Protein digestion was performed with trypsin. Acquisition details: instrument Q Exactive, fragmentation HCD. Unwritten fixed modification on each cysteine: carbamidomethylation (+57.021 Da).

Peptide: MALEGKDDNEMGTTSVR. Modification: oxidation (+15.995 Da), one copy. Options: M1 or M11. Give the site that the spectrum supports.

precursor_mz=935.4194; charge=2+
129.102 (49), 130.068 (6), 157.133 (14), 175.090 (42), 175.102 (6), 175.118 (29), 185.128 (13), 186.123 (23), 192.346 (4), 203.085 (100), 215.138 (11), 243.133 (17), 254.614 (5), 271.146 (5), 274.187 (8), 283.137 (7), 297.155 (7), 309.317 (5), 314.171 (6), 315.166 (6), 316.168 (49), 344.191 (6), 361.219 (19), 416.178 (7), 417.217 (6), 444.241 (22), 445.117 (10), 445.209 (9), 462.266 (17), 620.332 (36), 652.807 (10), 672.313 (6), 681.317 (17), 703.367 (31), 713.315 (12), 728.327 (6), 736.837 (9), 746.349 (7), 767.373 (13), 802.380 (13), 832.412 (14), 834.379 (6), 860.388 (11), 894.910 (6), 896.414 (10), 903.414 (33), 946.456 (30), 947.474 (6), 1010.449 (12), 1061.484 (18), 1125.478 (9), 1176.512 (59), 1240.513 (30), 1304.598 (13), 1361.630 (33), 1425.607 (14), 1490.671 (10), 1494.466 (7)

The ions b2 at 203.085, b3 at 316.168 and y11 at 1240.513 fit M11 and not M1. The residue carrying it is M11: MALEGKDDNEM(ox)GTTSVR.

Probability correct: 0.99
Peak labels: 157.133 int(AL-CO), 175.090 a2, 175.118 y1, 185.128 int(AL), 186.123 int(GK), 203.085 b2, 215.138 int(LE-CO), 243.133 int(LE), 274.187 y2, 297.155 int(EGK-H2O), 314.171 int(ALE), 315.166 int(EGK), 316.168 b3, 344.191 y3-NH3, 361.219 y3, 416.178 int(GKDD), 417.217 a4, 445.209 b4, 462.266 y4, 620.332 y6, 681.317 y13-CH4SO(2+), 703.367 y7-CH4SO, 713.315 y13(2+), 728.327 b7-NH3, 767.373 y7, 802.380 y15-CH4SO(2+), 832.412 y8-CH4SO, 834.379 y15(2+), 860.388 b8, 896.414 y8, 903.414 p-CH4SO(2+), 946.456 y9-CH4SO, 1010.449 y9, 1061.484 y10-CH4SO, 1125.478 y10, 1176.512 y11-CH4SO, 1240.513 y11, 1304.598 y12-CH4SO, 1361.630 y13-CH4SO, 1490.671 y14-CH4SO